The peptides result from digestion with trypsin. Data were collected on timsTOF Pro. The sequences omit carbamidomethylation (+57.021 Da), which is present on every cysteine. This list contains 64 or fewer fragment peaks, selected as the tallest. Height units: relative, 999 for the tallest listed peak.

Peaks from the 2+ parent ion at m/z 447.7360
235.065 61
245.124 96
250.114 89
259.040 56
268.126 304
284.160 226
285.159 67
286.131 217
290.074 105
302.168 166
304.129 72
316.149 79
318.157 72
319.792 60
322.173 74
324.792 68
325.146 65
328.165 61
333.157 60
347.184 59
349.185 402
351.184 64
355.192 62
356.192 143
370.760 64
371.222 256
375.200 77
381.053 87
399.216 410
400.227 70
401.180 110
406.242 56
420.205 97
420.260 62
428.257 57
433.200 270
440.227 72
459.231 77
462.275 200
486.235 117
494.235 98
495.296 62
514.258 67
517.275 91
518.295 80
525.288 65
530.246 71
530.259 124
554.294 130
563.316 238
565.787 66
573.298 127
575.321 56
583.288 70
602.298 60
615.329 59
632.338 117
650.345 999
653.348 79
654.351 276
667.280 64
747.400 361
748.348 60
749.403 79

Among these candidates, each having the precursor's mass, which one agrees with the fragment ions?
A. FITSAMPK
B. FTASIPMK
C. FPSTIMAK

FPSTIMAK, listed as C. In terms of matched b and y ions, the counts are 2 for A, 3 for B and 7 for C.

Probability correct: 0.99
Annotated peaks:
- 349.185: y3 +MAK
- 462.275: y4 +I
- 563.316: y5 +T
- 650.345: y6 +S
- 747.400: y7 +P
- 245.124: b2 +FP
- 433.200: b4 +ST
- 748.348: b7 +IMA
- 632.338: y6-H2O
- 302.168: int. STI
- 399.216: int. PSTI
- 530.259: int. PSTIM